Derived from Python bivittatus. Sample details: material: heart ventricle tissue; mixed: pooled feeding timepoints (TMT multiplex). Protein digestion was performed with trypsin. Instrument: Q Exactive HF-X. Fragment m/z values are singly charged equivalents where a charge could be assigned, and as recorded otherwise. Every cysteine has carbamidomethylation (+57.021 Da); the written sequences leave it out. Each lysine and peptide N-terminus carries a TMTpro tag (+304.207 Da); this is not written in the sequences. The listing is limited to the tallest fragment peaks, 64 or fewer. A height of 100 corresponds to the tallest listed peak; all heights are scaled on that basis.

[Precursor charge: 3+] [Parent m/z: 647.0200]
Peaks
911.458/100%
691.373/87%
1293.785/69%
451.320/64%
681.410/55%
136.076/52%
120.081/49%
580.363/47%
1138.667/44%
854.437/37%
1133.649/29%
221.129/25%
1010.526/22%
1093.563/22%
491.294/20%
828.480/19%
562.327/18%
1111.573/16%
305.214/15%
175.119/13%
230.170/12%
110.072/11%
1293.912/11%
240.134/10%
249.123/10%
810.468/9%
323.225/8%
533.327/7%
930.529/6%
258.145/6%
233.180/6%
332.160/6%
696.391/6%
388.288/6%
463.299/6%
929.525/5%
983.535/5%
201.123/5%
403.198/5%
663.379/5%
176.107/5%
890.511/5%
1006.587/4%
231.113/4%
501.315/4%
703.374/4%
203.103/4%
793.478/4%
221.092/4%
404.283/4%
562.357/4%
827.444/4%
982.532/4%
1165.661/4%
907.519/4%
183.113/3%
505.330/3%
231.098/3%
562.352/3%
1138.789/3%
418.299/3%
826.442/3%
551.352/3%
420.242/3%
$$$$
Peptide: WAEYGVTFTEK
Conf.: 99%
Calculated monoisotopic mass: 1938.0384 Da; Precursor mass error: -0.1 ppm; Protein match: Non-selective voltage-gated ion channel VDAC2 (VDAC2, A0A9F2WI89); Location: 78-88; Protein's organism: Python bivittatus; Observed mass: 1938.038 Da; Order not fixed by the main ion series: none
Fragment annotation: y1 (451.32); y2 (580.36); y3 (681.41); y4 (828.48); y5 (929.53); b1 (491.29); b2 (562.33); b3 (691.37); b4 (854.44); b5 (911.46); b6 (1010.53); b7 (1111.57); y2-H2O (562.35); y4-H2O (810.47); b7-H2O (1093.56); a1 (463.30); a3 (663.38); a4 (826.44); a6 (982.53); internal-VT-H2O (183.11); internal-VT (201.12); internal-TE-CO (203.10); internal-YG (221.09); internal-TF-CO (221.13); internal-TE (231.10); internal-TF-H2O (231.11); internal-GVT-H2O (240.13); internal-TF (249.12); internal-GVT (258.15); F immonium (120.08); Y immonium (136.08); cleaved tag (305.21)